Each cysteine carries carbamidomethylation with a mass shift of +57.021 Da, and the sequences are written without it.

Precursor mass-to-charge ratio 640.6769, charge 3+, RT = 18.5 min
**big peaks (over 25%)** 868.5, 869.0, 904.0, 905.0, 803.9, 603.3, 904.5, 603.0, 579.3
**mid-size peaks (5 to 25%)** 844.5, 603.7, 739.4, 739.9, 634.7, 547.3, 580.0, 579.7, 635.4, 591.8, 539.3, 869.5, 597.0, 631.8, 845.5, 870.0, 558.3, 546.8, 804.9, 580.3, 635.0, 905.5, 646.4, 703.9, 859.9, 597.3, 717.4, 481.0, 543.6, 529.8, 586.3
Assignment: IAEEADRKYEEVARKL - very high
PTMs: none; Monoisotopic mass: 1919.0112 Da; Intensity explained: 39%; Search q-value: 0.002; Cleavage: one end was not made by the enzyme; Residues whose order the peaks leave open: R7-Y9, A13-L16
Explained peaks: 586.3: y5, 844.5: y7 +EE, 646.4: y10^2 +RKY, 703.9: y11^2 +D, 739.4: y12^2 +A, 803.9: y13^2 +E, 868.5: y14^2 +E, 904.0: y15^2 +A, 717.4: b12^2, 603.3: b10^2 or y15^3, 845.5: y7 iso1

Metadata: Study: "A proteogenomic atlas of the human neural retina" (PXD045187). The analysed material came from Homo sapiens. Sample conditions: material: neural retina; clinical group: healthy (no visual impairment). The peptides result from digestion with chymotrypsin. MS/MS acquired on timsTOF Pro 2. Low-resolution MS/MS; allow 0.5 m/z on fragment masses.